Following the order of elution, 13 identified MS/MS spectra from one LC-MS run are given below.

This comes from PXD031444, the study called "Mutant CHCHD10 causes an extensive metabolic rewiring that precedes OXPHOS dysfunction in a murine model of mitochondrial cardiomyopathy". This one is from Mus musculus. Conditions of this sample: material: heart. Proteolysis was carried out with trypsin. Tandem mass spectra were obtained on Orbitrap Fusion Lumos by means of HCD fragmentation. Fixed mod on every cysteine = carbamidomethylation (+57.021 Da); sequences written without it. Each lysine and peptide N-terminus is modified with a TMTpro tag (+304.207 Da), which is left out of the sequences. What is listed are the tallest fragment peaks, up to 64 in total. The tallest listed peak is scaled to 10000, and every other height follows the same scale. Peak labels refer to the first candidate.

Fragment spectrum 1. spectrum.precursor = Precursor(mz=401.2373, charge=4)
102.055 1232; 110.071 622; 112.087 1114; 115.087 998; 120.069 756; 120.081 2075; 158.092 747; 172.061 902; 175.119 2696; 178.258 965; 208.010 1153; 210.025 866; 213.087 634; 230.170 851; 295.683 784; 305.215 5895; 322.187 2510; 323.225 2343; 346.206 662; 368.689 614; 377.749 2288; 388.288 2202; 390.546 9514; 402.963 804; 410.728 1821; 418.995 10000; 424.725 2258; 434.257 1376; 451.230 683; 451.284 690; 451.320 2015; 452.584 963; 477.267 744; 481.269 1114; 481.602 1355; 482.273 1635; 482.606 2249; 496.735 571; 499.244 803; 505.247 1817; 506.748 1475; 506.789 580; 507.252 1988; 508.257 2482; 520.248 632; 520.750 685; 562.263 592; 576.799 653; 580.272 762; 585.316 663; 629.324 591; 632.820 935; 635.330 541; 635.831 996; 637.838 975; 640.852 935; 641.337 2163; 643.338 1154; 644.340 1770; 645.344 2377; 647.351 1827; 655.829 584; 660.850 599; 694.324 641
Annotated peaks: y1 +K (451.320), y3++ +FR (377.749), y5++ +EE (506.789), b1 +E (434.257), b2++ +R (295.683), b4++ +EE (424.725), E immonium (102.055), R-NH3 immonium (112.087), F immonium (120.081), tag ion (305.215)
Assignment: EREEFRK
Est. probability: 90%
Other contenders: nothing close
Mods: only the fixed ones | Formula: C58[13C]14H118N16[15N]4O20 | Calculated monoisotopic mass: 1600.9182 Da | Intensity explained: 20%

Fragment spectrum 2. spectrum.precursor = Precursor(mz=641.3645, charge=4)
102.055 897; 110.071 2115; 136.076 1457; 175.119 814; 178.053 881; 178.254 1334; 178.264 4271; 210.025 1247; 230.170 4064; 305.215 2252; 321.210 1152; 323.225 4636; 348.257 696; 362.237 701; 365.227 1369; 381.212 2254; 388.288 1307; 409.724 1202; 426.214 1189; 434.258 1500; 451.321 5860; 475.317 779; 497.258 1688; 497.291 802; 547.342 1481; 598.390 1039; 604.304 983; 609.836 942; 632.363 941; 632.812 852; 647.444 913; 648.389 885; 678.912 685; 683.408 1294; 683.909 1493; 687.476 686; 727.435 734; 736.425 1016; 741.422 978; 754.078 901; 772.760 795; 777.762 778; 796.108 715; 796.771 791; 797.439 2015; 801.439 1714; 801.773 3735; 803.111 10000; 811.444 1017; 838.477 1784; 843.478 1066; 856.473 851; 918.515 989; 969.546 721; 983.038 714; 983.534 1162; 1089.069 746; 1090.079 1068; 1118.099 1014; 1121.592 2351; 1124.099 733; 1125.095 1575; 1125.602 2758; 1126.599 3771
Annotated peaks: y1 +K (451.321), y2 +F (598.390), y3 +E (727.435), y4 +E (856.473), y5 +L (969.546), b1 +E (434.258), b8++ (797.439), b10++ +LE (918.515), b11++ +E (983.038), y4-H2O (838.477), E immonium (102.055), tag ion (305.215), b11++ isotope (983.534)
Assignment: EKEGQRQELEEFK
Est. probability: 99%
Other contenders: nothing close
Mods: only the fixed ones | Formula: C94[13C]21H187N23[15N]6O35 | Calculated monoisotopic mass: 2561.4271 Da | Intensity explained: 20%

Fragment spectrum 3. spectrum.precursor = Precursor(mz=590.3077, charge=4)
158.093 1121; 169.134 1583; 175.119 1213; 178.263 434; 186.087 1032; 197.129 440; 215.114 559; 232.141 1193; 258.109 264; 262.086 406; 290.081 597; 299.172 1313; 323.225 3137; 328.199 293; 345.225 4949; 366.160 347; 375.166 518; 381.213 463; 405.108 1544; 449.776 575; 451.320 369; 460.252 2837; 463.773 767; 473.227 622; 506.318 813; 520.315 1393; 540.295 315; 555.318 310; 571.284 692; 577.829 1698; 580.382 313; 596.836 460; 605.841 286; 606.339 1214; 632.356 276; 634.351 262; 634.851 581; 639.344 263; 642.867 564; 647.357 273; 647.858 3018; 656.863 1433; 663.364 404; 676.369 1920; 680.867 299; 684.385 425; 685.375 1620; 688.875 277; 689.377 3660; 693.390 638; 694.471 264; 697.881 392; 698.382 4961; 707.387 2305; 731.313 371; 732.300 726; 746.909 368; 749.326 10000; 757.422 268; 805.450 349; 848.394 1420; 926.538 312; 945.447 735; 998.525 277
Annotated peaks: y1 +R (175.119), y2 +G (232.141), y3 +I (345.225), y4 +D (460.252), y6 +CE (749.326), y6++ (375.166), y7 +V (848.394), y8 +P (945.447), y8++ (473.227), b6 (926.538), b6++ (463.773), b7++ +L (520.315), b8++ +D (577.829), b9++ +G (606.339), b10++ +T (656.863), b11++ +T (707.387), b13++ +PV (805.450), y1-NH3 (158.093), y2-NH3 (215.114), y3-NH3 (328.199), y5-H2O (571.284), y6-H2O (731.313), y6-NH3 (732.300), y6-H2O++ (366.160), b10-H2O++ (647.858), b11-H2O++ (698.382), b12-H2O++ (746.909), PV-CO internal (169.134), PV internal (197.129), CE-CO internal (262.086), CE internal (290.081), CED internal (405.108)
Assignment: NALVSHLDGTTPVCEDIGR
Est. probability: 99%
Other contenders: nothing close
Mods: only the fixed ones | Formula: C93[13C]7H165N27[15N]2O34S | Calculated monoisotopic mass: 2357.1970 Da | Intensity explained: 69%

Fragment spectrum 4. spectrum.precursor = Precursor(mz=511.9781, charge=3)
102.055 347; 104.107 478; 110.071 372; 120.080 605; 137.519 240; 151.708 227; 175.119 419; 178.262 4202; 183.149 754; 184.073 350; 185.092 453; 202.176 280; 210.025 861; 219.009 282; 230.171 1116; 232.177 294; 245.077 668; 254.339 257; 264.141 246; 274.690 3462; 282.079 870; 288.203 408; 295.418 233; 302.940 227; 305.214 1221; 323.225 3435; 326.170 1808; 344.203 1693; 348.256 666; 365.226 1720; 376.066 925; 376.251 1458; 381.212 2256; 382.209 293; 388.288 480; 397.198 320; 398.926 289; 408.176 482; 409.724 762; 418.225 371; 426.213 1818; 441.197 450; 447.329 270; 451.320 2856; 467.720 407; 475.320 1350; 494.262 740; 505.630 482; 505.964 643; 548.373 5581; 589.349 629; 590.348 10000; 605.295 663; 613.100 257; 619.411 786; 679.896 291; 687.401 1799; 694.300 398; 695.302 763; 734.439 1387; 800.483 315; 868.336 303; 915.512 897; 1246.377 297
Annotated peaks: y1 +K (451.320), y2 +P (548.373), y2++ (274.690), y3 +A (619.411), y4 +D (734.439), b1 +A (376.251), b2 +V (475.320), b3 +D (590.348), b4 +P (687.401), b5 +I (800.483), b6 +D (915.512), a1 (348.256), a2 (447.329), DPI internal (326.170), DPID internal (441.197), PIDAP internal (494.262), tag ion (305.214)
Assignment: AVDPIDAPK
Est. probability: 99%
Other contenders: nothing close
Mods: only the fixed ones | Formula: C57[13C]14H118N12[15N]4O20 | Calculated monoisotopic mass: 1532.9059 Da | Intensity explained: 51%

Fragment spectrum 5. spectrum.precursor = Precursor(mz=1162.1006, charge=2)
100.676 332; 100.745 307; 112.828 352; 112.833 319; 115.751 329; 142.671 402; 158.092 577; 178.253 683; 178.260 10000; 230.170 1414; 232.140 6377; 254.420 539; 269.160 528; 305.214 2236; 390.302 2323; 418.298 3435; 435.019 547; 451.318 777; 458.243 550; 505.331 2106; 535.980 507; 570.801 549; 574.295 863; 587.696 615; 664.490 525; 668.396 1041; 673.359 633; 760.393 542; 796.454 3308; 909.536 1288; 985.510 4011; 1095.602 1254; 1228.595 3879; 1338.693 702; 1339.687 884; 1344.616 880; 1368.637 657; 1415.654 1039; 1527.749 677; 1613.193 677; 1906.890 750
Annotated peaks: y2 +GR (232.140), y5 +QVD (574.295), y6 +V (673.359), y7 +S (760.393), y9 +PQ (985.510), y12 +GGE (1228.595), y15 +LAD (1527.749), b1 +I (418.298), b2 +S (505.331), b3 +Y (668.396), b4 +Q (796.454), b5 +L (909.536), b7 +AD (1095.602), b10 +GGE (1338.693), y1-NH3 (158.092), a1 (390.302), tag ion (305.214), b10 isotope (1339.687)
Assignment: ISYQLADGGEPQSVQVDGR
Est. probability: 99%
Other contenders: nothing close
Mods: only the fixed ones | Formula: C93[13C]7H160N26[15N]2O35 | Calculated monoisotopic mass: 2322.1776 Da | Intensity explained: 61%

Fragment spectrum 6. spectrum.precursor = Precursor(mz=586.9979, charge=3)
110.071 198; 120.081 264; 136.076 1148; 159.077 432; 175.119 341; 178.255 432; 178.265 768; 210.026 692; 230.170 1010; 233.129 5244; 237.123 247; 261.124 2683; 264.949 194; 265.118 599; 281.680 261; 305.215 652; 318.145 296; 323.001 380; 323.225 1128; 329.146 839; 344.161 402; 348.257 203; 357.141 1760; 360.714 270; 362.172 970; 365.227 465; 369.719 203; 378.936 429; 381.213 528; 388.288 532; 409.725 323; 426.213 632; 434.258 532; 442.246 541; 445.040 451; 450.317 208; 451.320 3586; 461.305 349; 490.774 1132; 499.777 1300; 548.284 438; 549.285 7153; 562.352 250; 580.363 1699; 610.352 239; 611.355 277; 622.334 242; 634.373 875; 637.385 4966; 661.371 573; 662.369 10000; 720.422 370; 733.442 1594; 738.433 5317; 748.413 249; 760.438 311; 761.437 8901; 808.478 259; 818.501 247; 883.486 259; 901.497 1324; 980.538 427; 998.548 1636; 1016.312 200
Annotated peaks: y1 +K (451.320), y2 +E (580.363), y3 +G (637.385), y4 +T (738.433), y4++ (369.719), y5 +Y (901.497), y6 +P (998.548), y6++ (499.777), b1 +E (434.258), b2 +D (549.285), b3 +L (662.369), b4 +V (761.437), y2-H2O (562.352), y2-H2O++ (281.680), y4-H2O (720.422), y4-H2O++ (360.714), y5-H2O (883.486), y5-H2O++ (442.246), y6-H2O (980.538), y6-H2O++ (490.774), a3 (634.373), a4 (733.442), TG internal (159.077), PY-CO internal (233.129), YT-CO internal (237.123), PY internal (261.124), YT internal (265.118), PYT-H2O internal (344.161), PYT internal (362.172), Y immonium (136.076), tag ion (305.215)
Assignment: EDLVPYTGEK
Est. probability: 99%
Other contenders: nothing close
Mods: only the fixed ones | Formula: C67[13C]14H129N13[15N]4O25 | Calculated monoisotopic mass: 1757.9697 Da | Intensity explained: 81%

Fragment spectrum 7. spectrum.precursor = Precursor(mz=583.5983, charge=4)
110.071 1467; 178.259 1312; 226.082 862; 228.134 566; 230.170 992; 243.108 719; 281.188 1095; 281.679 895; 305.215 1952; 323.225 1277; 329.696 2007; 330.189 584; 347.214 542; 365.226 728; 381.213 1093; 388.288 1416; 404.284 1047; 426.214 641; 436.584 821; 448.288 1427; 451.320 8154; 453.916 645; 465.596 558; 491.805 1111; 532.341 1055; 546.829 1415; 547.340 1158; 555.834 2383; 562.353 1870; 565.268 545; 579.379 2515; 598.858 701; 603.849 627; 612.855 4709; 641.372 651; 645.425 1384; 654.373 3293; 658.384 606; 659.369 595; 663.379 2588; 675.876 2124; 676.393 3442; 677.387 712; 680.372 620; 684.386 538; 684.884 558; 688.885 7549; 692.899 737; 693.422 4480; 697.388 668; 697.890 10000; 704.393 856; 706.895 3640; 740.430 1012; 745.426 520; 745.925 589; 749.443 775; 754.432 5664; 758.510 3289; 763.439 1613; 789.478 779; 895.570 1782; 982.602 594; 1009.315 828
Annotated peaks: y1 +K (451.320), y2 +Q (579.379), y3 +N (693.422), y3++ (347.214), b1 +V (404.284), b2 +Q (532.341), b3 +L (645.425), b4 +L (758.510), b5 +H (895.570), b5++ (448.288), b6 +S (982.602), b6++ (491.805), b7++ +Q (555.834), b8++ +N (612.855), b9++ +T (663.379), b10++ +S (706.895), b11++ +L (763.439), y2-NH3 (562.353), y2-NH3++ (281.679), y3-NH3 (676.393), y4-NH3 (789.478), b7-H2O++ (546.829), b8-H2O++ (603.849), b9-H2O++ (654.373), b10-H2O++ (697.890), b11-H2O++ (754.432), IN internal (228.134), QN internal (243.108), H immonium (110.071), tag ion (305.215)
Assignment: VQLLHSQNTSLINQK
Est. probability: 99%
Other contenders: nothing close
Mods: only the fixed ones | Formula: C90[13C]14H177N25[15N]4O30 | Calculated monoisotopic mass: 2330.3567 Da | Intensity explained: 67%

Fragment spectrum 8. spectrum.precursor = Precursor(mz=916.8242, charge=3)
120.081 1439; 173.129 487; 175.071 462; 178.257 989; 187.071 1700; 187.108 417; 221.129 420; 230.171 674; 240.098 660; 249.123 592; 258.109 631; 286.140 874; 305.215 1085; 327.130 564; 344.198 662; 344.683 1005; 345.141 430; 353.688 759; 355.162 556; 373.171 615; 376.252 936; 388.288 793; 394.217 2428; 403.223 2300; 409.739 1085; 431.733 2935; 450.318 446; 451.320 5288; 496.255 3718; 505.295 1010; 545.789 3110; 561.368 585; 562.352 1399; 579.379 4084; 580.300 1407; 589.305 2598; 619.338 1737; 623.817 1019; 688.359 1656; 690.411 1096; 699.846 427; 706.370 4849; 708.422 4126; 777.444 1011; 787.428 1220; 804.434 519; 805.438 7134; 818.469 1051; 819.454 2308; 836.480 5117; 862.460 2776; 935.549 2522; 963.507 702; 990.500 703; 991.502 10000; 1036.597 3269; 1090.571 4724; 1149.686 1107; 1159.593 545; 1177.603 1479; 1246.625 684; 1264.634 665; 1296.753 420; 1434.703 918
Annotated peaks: y1 +K (451.320), y2 +Q (579.379), y3 +E (708.422), y4 +Q (836.480), y5 +V (935.549), y6 +T (1036.597), y7 +L (1149.686), y8 +F (1296.753), b1 +A (376.252), b2 +E (505.295), b3 +N (619.338), b4 +S (706.370), b5 +V (805.438), b6 +G (862.460), b7 +E (991.502), b8 +V (1090.571), b9 +S (1177.603), b10 +S (1264.634), y2-H2O (561.368), y2-NH3 (562.352), y3-H2O (690.411), y4-H2O (818.469), y4-NH3 (819.454), y4-H2O++ (409.739), y15-H2O++ (963.507), b4-H2O (688.359), b5-H2O (787.428), b9-H2O (1159.593), b10-H2O (1246.625), b12-H2O (1434.703), a5 (777.444), SS internal (175.071), GE internal (187.071), SV internal (187.108), TF-CO internal (221.129), QE-H2O internal (240.098), TF internal (249.123), QE internal (258.109), VGE internal (286.140), SVGE internal (373.171), F immonium (120.081), tag ion (305.215)
Assignment: AENSVGEVSSSTFLTVQEQK
Est. probability: 99%
Other contenders: nothing close
Mods: only the fixed ones | Formula: C106[13C]14H196N26[15N]4O42 | Calculated monoisotopic mass: 2747.4474 Da | Intensity explained: 75%

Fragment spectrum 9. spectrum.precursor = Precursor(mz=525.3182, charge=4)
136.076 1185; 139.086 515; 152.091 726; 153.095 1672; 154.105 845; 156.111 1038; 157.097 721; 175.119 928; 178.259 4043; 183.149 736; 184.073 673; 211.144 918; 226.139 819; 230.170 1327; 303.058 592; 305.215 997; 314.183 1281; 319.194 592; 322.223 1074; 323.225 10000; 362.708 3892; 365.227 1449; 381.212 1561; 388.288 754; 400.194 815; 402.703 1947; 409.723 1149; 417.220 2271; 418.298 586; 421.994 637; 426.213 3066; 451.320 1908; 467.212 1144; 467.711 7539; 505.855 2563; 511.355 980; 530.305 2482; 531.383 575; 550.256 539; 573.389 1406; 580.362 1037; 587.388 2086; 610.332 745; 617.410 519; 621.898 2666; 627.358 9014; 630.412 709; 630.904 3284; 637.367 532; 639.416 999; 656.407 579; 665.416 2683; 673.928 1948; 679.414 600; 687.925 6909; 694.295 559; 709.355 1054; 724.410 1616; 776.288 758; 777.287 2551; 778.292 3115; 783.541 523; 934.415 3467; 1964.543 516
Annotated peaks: y1 +R (175.119), y3++ +GA (152.091), y4 +N (417.220), y5 +L (530.305), y6 +P (627.358), y6++ (314.183), y7 +P (724.410), y7++ (362.708), b1 +I (418.298), b2 +L (531.383), b6++ (505.855), b7++ +Y (587.388), b8++ +S (630.904), b9++ +N (687.925), y4-NH3 (400.194), y6-NH3 (610.332), b4-NH3 (783.541), b8-H2O++ (621.898), b9-NH3++ (679.414), Y immonium (136.076), tag ion (305.215)
Assignment: ILIRPLYSNPPLNGAR
Est. probability: 99%
Other contenders: nothing close
Mods: only the fixed ones | Formula: C90[13C]7H161N25[15N]2O24 | Calculated monoisotopic mass: 2097.2383 Da | Intensity explained: 39%

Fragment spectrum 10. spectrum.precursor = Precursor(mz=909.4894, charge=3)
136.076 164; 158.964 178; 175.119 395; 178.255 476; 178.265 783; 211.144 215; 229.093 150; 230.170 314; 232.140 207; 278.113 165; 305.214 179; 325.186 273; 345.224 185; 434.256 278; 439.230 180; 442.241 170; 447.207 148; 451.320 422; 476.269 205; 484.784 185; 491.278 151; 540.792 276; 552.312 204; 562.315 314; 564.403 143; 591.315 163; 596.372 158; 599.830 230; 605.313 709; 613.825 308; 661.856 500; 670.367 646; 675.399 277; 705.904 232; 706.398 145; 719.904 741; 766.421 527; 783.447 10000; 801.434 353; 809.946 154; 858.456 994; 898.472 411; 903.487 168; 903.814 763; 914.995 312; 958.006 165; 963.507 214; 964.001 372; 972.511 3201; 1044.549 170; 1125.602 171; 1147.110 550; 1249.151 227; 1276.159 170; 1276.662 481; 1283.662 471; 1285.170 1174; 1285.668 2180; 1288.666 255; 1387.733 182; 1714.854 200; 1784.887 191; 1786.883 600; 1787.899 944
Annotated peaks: y1 +R (175.119), y2 +G (232.140), y3 +L (345.224), y7 (783.447), y8 +D (898.472), y10 +NL (1125.602), y11 +Y (1288.666), y12 +V (1387.733), y16++ (958.006), y20++ (1147.110), b1 +E (434.256), b2 +G (491.278), b3 +A (562.315), b4 +I (675.399), b6++ +HR (484.784), b8++ +EE (613.825), b9++ +L (670.367), b10++ +V (719.904), b11++ +Y (801.434), b12++ +N (858.456), b13++ +L (914.995), b14++ +D (972.511), y4-NH3 (442.241), y7-NH3 (766.421), b6-NH3++ (476.269), b7-NH3++ (540.792), b8-NH3++ (605.313), b9-NH3++ (661.856), b14-H2O++ (963.507), b14-NH3++ (964.001), parent-H2O+++ (903.487), parent-NH3+++ (903.814), PL internal (211.144), NN internal (229.093), YN internal (278.113), PLN internal (325.186), PLNN internal (439.230), PLNNL internal (552.312), Y immonium (136.076), tag ion (305.214)
Assignment: EGAIHREELVYNLDPLNNLGR
Est. probability: 99%
Other contenders: nothing close
Mods: only the fixed ones | Formula: C113[13C]7H193N33[15N]2O37 | Calculated monoisotopic mass: 2725.4472 Da | Intensity explained: 71%

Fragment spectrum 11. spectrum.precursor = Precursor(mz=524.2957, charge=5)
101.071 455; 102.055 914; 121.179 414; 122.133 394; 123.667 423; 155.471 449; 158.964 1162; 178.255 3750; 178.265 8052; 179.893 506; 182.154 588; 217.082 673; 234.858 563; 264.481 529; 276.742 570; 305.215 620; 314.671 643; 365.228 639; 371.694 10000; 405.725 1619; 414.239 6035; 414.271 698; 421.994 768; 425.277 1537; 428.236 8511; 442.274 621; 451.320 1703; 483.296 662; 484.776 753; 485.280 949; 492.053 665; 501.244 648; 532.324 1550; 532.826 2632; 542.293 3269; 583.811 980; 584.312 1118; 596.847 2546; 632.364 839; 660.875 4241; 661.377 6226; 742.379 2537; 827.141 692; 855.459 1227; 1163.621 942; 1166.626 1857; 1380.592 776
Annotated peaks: y1 +K (451.320), y4++ +RLE (425.277), y6++ +VD (532.324), y7++ +E (596.847), y8++ +A (632.364), y9++ +G (660.875), b1 +H (442.274), b3++ +GE (314.671), b4 +N (742.379), b4++ (371.694), b5 +I (855.459), b5++ (428.236), b6++ +I (484.776), b7++ +D (542.293), b8-H2O++ (583.811), DT internal (217.082), E immonium (102.055), tag ion (305.215), b8-H2O++ isotope (584.312), y9++ isotope (661.377)
Assignment: HGENIIDTLGAEVDRLEK
Est. probability: 99%
Other contenders: nothing close
Mods: only the fixed ones | Formula: C101[13C]14H191N27[15N]4O37 | Calculated monoisotopic mass: 2616.4368 Da | Intensity explained: 57%

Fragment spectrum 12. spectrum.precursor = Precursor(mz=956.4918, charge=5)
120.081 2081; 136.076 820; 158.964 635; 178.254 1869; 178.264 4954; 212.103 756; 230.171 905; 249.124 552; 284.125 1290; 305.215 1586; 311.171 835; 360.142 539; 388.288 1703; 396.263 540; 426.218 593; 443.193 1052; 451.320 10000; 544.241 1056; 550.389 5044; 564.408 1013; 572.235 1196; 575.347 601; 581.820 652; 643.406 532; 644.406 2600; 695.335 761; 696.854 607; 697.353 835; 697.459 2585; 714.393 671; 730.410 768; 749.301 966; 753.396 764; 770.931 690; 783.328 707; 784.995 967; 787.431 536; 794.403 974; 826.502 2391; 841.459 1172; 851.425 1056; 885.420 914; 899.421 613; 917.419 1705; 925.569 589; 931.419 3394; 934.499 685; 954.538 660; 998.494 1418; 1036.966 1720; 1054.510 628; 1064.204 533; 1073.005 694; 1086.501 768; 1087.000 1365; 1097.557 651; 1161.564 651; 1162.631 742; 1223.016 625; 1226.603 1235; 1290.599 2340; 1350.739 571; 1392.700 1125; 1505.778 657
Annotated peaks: y1 +K (451.320), y2 +V (550.389), y3 +F (697.459), y4 +E (826.502), y5 +V (925.569), b3 +M(+15.99)NE (695.335), b4 +V (794.403), b5 +G (851.425), b6 +F (998.494), b7 +Y (1161.564), b8 +E (1290.599), y7-H2O++ (575.347), b4-CH4SO (730.410), b5-CH4SO (787.431), b6-CH4SO (934.499), b7-CH4SO (1097.557), b8-CH4SO (1226.603), PNV internal (311.171), TEE internal (360.142), PNK internal (644.406), PYTEEE internal (749.301), F immonium (120.081), Y immonium (136.076), tag ion (305.215)
Assignment: M(+15.99)NEVGFYEPFM(+15.99)DEPNVIPNKPYTEEELVEFVK
Est. probability: 90%
Other contenders: nothing close
Mods: oxidation on M1 and oxidation on M11 | Formula: C200[13C]21H332N40[15N]6O66S2 | Calculated monoisotopic mass: 4777.4005 Da | Intensity explained: 50%

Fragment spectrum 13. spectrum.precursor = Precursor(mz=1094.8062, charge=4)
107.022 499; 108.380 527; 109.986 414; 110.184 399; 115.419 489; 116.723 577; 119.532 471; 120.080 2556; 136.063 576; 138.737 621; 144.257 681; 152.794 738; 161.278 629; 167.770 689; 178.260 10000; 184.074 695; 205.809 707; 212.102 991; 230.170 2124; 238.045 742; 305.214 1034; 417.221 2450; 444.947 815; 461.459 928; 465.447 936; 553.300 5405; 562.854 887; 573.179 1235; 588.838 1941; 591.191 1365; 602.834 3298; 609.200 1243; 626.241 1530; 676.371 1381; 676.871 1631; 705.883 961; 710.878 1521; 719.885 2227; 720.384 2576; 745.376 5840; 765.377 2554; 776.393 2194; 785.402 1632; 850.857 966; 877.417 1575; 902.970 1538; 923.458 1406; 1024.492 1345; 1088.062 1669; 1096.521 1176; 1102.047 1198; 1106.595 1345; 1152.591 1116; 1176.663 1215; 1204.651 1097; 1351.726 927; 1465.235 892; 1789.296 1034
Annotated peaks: y3 +QNR (417.221), y7 (877.417), y8 +F (1024.492), b8++ (553.300), b9 +V (1204.651), b9++ (602.834), b10 +F (1351.726), b10++ (676.371), b11++ +S (719.885), b12++ +M (785.402), b14++ +FE (923.458), b17++ +QTQ (1102.047), b11-H2O++ (710.878), b12-H2O++ (776.393), a9 (1176.663), F immonium (120.080), tag ion (305.214), b10++ isotope (676.871), b11++ isotope (720.384)
Assignment: RIEGGSSNVFSMFEQTQIQEFKEAFTIMDQNR
Est. probability: 90%
Other contenders: nothing close
Mods: only the fixed ones | Formula: C179[13C]14H301N47[15N]4O60S2 | Calculated monoisotopic mass: 4375.1862 Da | Intensity explained: 41%